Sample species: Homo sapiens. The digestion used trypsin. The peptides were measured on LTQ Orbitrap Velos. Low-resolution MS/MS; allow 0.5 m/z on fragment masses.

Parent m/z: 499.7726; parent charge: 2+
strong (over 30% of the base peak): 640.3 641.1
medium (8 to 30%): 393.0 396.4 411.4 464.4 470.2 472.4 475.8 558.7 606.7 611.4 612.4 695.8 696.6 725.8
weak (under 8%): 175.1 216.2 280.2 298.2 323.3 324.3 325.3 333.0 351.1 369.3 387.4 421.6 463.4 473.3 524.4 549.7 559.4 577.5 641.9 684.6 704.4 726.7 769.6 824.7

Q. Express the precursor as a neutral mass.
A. The m/z less the proton mass (1.00728), all multiplied by 2, is 997.531 Da.

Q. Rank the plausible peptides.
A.
* SSALISHQR - 98%

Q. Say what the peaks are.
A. b5 472.4, b6 559.4, y5 640.3

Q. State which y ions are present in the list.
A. y5.

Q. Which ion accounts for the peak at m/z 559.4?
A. It is b6 at m/z 559.4: the first 6 residues (SSALIS), charge 1+.